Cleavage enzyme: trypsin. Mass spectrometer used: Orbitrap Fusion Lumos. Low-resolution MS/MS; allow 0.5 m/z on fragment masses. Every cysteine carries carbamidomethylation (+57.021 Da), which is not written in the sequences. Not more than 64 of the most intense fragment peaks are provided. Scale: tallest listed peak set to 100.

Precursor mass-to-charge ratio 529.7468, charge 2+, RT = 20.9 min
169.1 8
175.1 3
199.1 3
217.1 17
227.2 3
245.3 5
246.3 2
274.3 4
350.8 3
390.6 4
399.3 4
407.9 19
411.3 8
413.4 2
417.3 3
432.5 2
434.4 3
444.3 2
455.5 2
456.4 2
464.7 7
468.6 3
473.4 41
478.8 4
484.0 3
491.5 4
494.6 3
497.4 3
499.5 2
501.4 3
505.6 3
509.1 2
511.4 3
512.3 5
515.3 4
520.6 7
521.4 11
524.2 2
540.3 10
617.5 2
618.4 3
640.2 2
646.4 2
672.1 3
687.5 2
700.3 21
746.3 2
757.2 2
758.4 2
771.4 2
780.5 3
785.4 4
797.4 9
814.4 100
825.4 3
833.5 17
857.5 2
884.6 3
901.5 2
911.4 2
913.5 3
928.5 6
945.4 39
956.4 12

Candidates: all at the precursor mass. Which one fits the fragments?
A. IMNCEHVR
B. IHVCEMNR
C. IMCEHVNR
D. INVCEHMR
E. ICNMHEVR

A. b and y ions matched: 13 for A, 4 for B, 7 for C, 4 for D and 7 for E.

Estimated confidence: confident
Peak assignments:
ion	m/z
y1	175.1
a2	217.1
b2-18	227.2
b2	245.3
y2	274.3
y6^2	407.9
y3	411.3
y7^2	473.4
y4	540.3
y5	700.3
b6	785.4
y6-17	797.4
y6	814.4
y7-17	928.5
y7	945.4